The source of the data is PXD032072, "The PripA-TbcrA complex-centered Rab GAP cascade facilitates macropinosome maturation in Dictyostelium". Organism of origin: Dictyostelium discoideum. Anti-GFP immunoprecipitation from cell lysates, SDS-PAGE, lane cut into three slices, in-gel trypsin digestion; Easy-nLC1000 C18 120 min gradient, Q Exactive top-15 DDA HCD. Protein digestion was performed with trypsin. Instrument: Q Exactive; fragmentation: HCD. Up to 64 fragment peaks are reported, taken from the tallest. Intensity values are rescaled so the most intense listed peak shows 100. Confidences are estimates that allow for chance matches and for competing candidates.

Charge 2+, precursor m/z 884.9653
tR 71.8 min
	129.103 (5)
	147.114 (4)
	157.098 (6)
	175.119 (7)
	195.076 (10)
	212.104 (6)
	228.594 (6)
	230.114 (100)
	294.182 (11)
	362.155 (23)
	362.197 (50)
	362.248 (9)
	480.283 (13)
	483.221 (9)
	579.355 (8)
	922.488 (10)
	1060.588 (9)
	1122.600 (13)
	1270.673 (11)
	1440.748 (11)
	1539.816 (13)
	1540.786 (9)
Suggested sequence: TQVGNFSLDEVVSVFK (prob. 99%)
PTMs: none
Monoisotopic mass: 1767.9043 Da
Intensity explained: 61%
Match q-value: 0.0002
Residues whose order the peaks leave open: T1-Q2, G4-F6, S7-L8, D9-V11, S13-V14
Peak assignments: 147.114 y1+, 294.182 y2+, 480.283 y4+, 579.355 y5+, 922.488 y8+, 1122.600 y10+, 1440.748 y13+, 1539.816 y14+, 230.114 b2+, 129.103 y1-H2O+, 212.104 b2-H2O+, 483.221 b5-NH3+, 157.098 VG internal